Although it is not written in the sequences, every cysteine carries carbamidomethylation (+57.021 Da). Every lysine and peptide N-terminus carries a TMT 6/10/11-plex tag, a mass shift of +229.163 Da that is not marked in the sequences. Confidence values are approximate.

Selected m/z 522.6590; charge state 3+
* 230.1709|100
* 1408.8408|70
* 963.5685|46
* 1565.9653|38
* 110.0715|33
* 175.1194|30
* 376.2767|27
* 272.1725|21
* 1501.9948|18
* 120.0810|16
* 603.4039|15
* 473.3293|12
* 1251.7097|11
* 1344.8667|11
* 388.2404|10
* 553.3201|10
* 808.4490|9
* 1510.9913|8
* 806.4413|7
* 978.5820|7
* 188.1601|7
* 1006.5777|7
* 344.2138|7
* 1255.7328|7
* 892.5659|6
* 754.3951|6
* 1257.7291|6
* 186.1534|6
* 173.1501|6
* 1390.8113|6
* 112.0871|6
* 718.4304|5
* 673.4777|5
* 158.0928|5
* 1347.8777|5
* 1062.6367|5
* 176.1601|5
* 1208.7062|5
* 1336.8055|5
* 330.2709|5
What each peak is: y1 +K 376.2767; y3 +VQ 603.4039; y4 +D 718.4304; b1 +N 344.2138; b4 +KFD 963.5685; b5 +V 1062.6367; a2 673.4777; p 1565.9653; immonium F 120.0810; tag ion 230.1709
Top candidate: NKFDVQK - 99%
PTMs: only the fixed ones
Elemental formula: C63[13C]12H123N14[15N]3O18
Intensity explained: 43%
Neutral mass: 1564.955 Da
Stretches of unproven order: K2-F3

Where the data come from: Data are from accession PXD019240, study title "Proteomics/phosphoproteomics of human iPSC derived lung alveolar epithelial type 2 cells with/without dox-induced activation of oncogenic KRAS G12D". Sampled organism(s): Homo sapiens. Sample details: strain: iPSC line with NKX2-1 GFP and SFTPC tdTomato reporters; material: iPSC-derived alveolar epithelial type 2 cells; genotype: doxycycline-inducible KRAS G12D in AAVS1; extract: whole proteome; tmt mix: doxycycline vs vehicle. Protease for the digest: trypsin. Instrument for these spectra: Q Exactive HF-X. Processing: isotope clusters collapsed and converted to charge 1; other peaks left as measured.